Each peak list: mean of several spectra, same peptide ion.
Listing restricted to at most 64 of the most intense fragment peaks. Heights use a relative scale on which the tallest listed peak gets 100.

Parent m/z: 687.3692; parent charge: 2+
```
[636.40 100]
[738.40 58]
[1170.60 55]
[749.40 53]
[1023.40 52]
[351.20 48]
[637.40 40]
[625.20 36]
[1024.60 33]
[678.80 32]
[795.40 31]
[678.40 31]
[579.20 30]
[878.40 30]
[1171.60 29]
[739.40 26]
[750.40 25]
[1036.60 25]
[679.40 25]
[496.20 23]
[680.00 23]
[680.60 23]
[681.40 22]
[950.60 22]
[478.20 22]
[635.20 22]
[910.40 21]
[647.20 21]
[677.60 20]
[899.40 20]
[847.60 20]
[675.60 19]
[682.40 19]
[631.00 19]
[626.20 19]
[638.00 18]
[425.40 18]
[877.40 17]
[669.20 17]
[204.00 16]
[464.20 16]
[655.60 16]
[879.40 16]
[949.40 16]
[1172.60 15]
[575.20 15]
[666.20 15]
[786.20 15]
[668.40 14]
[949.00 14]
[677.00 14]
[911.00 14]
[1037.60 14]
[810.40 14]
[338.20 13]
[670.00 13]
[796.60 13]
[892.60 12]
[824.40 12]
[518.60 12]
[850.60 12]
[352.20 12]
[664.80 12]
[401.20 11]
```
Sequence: E(pyro)LLSAELGDIFGK, probability 0.99
Elemental formula: C63H100N14O20
Cleavages seen: 9 of 12
Ions assigned: 204.00 is y2; 338.20 is b3; 351.20 is y3; 352.20 is y3 13C; 464.20 is y4; 478.20 is b5-H2O; 496.20 is b5; 579.20 is y5; 625.20 is b6; 626.20 is b6 13C; 636.40 is y6; 637.40 is y6 13C; 678.80 is prec-H2O^2+; 738.40 is b7; 739.40 is b7 13C; 749.40 is y7; 750.40 is y7 13C; 795.40 is b8; 796.60 is b8 13C; 878.40 is y8; 879.40 is y8 13C; 910.40 is b9; 949.40 is y9; 1023.40 is b10; 1024.60 is b10 13C; 1036.60 is y10; 1037.60 is y10 13C; 1170.60 is b11; 1171.60 is b11 13C

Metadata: The sample material stems from Danio rerio. The peptide ions were fragmented by CID. Fragment tolerance: 0.5 m/z.